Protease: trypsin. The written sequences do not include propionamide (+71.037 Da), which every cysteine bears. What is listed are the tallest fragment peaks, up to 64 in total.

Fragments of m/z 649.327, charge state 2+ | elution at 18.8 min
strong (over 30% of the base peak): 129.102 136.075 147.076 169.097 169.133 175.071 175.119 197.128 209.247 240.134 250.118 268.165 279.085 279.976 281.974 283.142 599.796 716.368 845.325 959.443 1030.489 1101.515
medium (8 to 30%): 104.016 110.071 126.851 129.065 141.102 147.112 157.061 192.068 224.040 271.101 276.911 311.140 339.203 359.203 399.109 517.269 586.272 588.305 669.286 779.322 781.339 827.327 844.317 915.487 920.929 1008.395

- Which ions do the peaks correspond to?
  169.133 → a2
175.119 → y1
197.128 → b2
240.134 → int(PAA)
268.165 → b3
339.203 → b4
359.203 → y3
517.269 → y5
588.305 → y6
599.796 → y13(2+)
716.368 → y7
959.443 → y10
1030.489 → y11
1101.515 → y12

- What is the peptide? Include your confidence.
  VPAAGADQASAPSR
Probability: 0.99
Alternative assignments: none

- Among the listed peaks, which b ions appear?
  b2, b3 and b4.

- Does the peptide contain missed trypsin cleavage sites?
  No.

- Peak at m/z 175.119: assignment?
  Assignment for m/z 175.119: y1, i.e. the last residue (R), charge 1+.